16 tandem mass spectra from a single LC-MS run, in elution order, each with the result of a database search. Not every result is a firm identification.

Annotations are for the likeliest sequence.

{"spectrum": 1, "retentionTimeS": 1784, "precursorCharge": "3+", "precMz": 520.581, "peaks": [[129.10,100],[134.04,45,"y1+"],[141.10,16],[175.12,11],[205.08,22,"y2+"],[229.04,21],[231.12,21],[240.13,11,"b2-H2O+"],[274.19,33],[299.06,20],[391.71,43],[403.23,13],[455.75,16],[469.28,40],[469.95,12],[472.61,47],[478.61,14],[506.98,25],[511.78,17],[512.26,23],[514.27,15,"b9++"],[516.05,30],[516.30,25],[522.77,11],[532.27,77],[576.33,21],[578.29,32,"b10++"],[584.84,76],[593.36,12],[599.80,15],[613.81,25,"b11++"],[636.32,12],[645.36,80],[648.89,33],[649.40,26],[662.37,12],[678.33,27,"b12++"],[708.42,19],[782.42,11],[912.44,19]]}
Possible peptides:
* KENAIDRAEQAEAD (0.45)
* KENALDRAEQAEAD (0.45)
I/L variants: identical fragment masses.

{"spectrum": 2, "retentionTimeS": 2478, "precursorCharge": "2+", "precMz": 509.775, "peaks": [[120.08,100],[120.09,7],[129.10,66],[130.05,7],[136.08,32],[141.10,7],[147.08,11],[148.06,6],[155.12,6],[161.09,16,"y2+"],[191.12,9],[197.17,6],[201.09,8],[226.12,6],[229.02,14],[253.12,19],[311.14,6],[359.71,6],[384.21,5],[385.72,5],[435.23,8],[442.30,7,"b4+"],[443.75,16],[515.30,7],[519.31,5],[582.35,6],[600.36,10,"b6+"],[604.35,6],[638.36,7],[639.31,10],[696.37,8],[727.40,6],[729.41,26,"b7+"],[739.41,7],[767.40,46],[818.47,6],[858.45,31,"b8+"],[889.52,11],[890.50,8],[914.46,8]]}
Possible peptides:
* KSLLSAEEAA (0.90)
Modified residues: none
Theoretical neutral mass: 1017.5342 Da
Matched intensity: 16%
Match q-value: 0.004
Organism: Homo sapiens

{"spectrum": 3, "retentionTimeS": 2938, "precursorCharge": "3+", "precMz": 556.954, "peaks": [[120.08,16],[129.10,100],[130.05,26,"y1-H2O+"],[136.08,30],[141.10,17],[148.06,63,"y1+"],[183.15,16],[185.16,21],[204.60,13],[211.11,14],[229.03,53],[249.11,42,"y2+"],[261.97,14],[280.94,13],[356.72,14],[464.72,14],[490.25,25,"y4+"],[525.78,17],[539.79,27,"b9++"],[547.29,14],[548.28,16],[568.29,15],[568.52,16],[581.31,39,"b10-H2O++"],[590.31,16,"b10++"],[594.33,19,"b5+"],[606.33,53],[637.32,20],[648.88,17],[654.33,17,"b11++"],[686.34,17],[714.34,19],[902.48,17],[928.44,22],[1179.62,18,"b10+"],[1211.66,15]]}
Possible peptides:
* KNHTLQEQVTQLTE (0.90)
Modified residues: none
Theoretical neutral mass: 1667.8479 Da
Matched intensity: 33%
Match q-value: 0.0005
Organism: Homo sapiens

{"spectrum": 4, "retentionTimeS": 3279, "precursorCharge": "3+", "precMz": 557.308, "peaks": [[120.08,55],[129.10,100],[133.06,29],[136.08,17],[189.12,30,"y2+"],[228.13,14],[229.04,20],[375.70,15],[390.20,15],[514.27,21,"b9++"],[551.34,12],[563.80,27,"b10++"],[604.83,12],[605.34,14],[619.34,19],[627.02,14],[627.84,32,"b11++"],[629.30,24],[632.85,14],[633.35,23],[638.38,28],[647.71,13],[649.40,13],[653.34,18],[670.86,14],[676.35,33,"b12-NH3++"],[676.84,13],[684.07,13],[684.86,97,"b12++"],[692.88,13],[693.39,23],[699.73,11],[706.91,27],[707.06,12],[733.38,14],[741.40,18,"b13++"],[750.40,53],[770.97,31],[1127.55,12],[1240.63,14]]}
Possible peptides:
* KLLEDKNGEVQNLAV (0.90)
Modified residues: none
Theoretical neutral mass: 1668.9046 Da
Matched intensity: 26%
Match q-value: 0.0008
Organism: Homo sapiens

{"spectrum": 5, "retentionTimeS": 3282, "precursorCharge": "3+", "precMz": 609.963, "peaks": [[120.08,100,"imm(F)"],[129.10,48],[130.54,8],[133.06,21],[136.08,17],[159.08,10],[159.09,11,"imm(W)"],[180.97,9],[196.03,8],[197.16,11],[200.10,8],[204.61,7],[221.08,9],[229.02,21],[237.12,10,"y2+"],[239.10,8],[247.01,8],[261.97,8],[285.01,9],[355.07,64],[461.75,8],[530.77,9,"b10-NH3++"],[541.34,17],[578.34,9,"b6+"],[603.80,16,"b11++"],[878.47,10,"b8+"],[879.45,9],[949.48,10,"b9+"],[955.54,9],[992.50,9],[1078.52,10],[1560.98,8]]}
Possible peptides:
* KAHAAVWNAQEAQADFA (0.90)
Modified residues: none
Theoretical neutral mass: 1826.8700 Da
Matched intensity: 34%
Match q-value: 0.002
Organism: Homo sapiens

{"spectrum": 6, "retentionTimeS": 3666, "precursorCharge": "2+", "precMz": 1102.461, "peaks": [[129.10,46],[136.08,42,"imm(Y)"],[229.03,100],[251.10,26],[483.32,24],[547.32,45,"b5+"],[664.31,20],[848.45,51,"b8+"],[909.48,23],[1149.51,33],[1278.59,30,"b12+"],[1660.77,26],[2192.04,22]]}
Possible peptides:
* KYAALSVDGEDENEGEDYAE (0.60)

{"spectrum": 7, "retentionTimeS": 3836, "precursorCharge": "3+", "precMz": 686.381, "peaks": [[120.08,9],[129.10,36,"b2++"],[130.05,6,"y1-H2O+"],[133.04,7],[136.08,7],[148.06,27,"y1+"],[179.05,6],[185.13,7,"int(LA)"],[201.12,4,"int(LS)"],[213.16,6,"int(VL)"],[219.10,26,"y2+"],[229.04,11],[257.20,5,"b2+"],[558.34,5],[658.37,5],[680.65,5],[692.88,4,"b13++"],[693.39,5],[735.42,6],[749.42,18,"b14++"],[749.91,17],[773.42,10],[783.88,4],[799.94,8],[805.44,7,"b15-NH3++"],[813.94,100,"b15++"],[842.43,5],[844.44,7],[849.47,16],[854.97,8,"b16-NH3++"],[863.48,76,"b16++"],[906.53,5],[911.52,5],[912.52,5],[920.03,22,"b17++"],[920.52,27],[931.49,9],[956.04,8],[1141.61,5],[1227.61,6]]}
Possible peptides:
* KKLELSDNRVSGGLEVLAE (0.90)
Modified residues: none
Theoretical neutral mass: 2056.1164 Da
Matched intensity: 63%
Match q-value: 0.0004
Organism: Homo sapiens

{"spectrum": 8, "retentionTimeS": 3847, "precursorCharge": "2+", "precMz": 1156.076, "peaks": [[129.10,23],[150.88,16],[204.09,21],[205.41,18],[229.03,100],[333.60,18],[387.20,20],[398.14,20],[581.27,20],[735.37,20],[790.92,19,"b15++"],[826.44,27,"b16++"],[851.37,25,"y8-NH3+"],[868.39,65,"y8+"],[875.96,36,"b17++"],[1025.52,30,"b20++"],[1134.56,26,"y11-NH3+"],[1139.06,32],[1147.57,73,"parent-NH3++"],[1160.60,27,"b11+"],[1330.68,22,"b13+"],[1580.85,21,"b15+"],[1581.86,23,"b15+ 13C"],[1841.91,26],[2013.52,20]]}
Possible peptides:
* KQTIGNSC(cam)GTIGLIHAVANNQD (0.90)
Modified residues: carbamidomethylation on C8
Theoretical neutral mass: 2310.1386 Da
Matched intensity: 53%
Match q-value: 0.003
Organism: Homo sapiens

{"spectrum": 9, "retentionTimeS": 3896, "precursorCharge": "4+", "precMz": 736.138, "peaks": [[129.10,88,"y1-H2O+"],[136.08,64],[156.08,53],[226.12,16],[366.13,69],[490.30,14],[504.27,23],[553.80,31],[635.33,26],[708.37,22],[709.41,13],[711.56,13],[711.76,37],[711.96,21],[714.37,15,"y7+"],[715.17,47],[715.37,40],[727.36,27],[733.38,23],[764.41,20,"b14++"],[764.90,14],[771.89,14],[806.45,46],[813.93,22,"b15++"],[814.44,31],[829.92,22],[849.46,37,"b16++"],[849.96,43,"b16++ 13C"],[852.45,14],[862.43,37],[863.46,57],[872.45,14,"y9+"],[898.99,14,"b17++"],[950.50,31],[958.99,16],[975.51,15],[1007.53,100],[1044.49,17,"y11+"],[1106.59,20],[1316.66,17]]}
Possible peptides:
* KGIIDSTVSDQRQVVAVTGDGTNDGPALK (0.90)
Modified residues: none
Theoretical neutral mass: 2940.5152 Da
Matched intensity: 22%
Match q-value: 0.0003
Organism: Homo sapiens

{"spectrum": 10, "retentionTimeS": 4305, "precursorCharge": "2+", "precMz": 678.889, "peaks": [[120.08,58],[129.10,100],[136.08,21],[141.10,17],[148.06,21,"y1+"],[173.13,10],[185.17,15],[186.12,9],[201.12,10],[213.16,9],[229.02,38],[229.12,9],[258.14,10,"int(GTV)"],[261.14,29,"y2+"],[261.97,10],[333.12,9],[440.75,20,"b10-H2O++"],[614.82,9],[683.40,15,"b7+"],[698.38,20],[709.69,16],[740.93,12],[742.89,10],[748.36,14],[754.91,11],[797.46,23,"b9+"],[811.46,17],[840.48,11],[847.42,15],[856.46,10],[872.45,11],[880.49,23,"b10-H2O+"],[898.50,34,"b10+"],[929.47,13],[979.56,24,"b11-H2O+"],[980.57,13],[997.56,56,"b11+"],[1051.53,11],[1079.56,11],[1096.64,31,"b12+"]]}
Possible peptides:
* KAALEAVGGTVVLE (0.90)
Modified residues: none
Theoretical neutral mass: 1355.7660 Da
Matched intensity: 35%
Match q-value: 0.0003
Organism: Homo sapiens

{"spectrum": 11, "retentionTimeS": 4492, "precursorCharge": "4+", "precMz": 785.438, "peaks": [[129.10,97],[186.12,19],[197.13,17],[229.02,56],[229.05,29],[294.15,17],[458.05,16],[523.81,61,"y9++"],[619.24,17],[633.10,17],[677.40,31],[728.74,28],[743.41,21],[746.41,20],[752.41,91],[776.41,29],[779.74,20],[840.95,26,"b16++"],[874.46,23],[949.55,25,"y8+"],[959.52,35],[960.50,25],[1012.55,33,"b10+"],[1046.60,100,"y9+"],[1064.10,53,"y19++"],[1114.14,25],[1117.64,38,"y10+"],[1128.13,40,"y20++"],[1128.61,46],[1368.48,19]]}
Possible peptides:
* KAAVAWEAGKPLSIEEIEVAPPKAHEVRI (0.60)

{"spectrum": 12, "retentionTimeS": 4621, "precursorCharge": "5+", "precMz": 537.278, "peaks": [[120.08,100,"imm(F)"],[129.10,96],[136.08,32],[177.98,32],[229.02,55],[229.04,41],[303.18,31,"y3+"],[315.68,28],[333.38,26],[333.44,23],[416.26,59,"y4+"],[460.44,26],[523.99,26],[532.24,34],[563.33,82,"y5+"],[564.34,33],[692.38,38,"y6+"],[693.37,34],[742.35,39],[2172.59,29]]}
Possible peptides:
* KIFRQMDTNNDGKLSLEEFIRGA (0.60)

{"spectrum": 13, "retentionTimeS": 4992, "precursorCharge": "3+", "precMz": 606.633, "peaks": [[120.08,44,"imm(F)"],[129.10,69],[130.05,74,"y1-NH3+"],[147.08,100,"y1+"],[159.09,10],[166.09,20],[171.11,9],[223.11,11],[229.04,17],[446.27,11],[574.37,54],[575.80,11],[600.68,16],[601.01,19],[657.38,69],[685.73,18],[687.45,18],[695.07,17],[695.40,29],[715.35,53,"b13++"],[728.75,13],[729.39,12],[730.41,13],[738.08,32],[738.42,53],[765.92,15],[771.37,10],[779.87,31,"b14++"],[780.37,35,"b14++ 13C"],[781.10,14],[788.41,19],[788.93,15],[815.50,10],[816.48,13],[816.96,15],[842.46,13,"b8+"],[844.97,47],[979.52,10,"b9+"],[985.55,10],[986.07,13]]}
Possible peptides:
* KASIVDDIHSTFDELQ (0.90)
Modified residues: none
Theoretical neutral mass: 1816.8843 Da
Matched intensity: 34%
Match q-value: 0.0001
Organism: Homo sapiens

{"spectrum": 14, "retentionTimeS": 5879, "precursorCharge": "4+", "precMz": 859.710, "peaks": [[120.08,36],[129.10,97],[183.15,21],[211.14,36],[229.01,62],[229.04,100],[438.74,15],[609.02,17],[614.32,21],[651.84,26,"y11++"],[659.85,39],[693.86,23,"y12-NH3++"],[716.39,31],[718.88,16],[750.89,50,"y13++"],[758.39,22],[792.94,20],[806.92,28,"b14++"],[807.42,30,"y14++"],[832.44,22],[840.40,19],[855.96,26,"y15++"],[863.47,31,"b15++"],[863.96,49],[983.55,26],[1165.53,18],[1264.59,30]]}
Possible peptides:
* KLTQDSRM(ox)ESPIPILPLPTPDAETEKLIRM (0.60)

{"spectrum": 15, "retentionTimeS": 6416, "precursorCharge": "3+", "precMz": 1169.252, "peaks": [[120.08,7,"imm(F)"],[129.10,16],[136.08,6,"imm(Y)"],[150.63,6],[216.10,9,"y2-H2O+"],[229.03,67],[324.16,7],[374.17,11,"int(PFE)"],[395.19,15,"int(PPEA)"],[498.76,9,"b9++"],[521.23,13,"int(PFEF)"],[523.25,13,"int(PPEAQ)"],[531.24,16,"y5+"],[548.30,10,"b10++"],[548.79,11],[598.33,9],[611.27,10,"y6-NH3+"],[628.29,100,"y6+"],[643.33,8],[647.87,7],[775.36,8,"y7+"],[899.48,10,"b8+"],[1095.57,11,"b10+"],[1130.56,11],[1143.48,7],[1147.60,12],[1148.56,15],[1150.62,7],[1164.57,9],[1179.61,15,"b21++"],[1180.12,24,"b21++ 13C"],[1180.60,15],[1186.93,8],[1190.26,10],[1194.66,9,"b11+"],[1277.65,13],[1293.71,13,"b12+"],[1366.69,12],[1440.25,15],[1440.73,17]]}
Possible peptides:
* KSAIRDNNPVVVLENELM(ox)YGVPFEFPPEAQS (0.90)
Modified residues: oxidation on M18
Theoretical neutral mass: 3504.7235 Da
Matched intensity: 52%
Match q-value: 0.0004
Organism: Homo sapiens

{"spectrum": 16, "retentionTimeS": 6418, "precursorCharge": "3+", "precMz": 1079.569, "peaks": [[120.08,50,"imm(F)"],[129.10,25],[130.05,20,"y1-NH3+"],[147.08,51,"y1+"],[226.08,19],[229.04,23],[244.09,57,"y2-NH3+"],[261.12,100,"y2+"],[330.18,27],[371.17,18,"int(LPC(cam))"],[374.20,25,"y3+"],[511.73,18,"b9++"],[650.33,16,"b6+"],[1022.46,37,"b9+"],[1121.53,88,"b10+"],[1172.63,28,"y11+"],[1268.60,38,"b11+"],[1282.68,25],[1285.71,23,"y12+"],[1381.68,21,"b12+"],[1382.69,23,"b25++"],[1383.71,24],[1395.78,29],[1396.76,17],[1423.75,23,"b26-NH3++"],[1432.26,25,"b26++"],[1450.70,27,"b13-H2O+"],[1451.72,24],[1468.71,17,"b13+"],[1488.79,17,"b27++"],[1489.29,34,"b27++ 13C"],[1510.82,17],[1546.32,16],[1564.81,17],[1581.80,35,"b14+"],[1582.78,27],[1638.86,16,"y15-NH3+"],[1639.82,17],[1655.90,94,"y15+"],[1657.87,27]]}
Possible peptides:
* KGMYGIENEVFLSLPC(cam)ILNARGLTSVINQ (0.90)
Modified residues: carbamidomethylation on C16
Theoretical neutral mass: 3235.6733 Da
Matched intensity: 73%
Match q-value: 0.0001
Organism: Homo sapiens

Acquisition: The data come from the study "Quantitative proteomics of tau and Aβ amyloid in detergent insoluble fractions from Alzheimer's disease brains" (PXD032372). Sample origin: Homo sapiens. Recorded for this sample: material: frontal cortex; clinical group: Alzheimer's disease. For digestion, Lys-N was used. Spectra were acquired by HCD fragmentation; the instrument was Orbitrap Eclipse.